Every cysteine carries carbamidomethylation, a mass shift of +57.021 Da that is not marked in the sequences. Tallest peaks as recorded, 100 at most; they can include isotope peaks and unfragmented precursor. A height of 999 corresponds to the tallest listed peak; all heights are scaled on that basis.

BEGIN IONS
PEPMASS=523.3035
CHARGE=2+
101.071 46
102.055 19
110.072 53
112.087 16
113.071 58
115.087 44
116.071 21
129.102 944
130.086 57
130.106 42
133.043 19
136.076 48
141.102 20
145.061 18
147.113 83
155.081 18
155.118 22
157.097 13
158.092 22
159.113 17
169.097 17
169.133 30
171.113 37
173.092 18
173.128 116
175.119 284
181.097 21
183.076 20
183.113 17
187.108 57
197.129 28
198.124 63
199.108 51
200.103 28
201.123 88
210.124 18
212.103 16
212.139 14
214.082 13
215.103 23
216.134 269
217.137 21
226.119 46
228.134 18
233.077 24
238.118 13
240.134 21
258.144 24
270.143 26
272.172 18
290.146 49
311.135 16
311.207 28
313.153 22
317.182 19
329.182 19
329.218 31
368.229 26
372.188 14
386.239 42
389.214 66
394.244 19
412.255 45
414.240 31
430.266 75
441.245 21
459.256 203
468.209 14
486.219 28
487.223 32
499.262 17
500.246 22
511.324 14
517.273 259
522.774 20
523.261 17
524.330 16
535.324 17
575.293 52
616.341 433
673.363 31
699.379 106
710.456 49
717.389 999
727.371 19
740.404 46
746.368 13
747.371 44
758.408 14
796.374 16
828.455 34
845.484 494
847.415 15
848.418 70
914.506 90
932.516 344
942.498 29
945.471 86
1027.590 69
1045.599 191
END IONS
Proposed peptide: LSKTVQVDR [0.99]
PTMs: none; Chemical formula: C44H80N14O15; Calculated mass: 1044.5928 Da; Backbone bonds with an ion: 8 of 8; Precursor neutral mass: 1044.592 Da; Residues the ladder does not order: none
Ion assignments:
mz,ion
175.119,y1+
290.146,y2+
389.214,y3+
517.273,y4+
616.341,y5+
717.389,y6+
845.484,y7+
932.516,y8+
201.123,b2+
329.218,b3+
430.266,b4+
158.092,y1-NH3+
372.188,y3-NH3+
499.262,y4-H2O+
500.246,y4-NH3+
699.379,y6-H2O+
828.455,y7-NH3+
414.240,y7-H2O++
914.506,y8-H2O+
183.113,b2-H2O+
311.207,b3-H2O+
412.255,b4-H2O+
511.324,b5-H2O+
173.128,a2+
1045.599,prec+
187.108,internal VD-CO
198.124,internal SK-H2O
215.103,internal VD
216.134,internal SK
228.134,internal VQ
317.182,internal SKT
329.182,internal TVQ
101.071,imm. Q
112.087,imm. R-NH3
217.137,internal SK isotope

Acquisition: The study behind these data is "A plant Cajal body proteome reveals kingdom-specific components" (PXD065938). Origin (species): Nicotiana benthamiana. Conditions of this sample: material: leaf; extract: streptavidin-enriched biotinylated proteins; treatment: biotin labelling; method: Q Exactive HF, top7; pooled peak list. Protease: trypsin. Peaks come from MaxQuant's processed lists, in which most multiply charged fragments are given as 1+.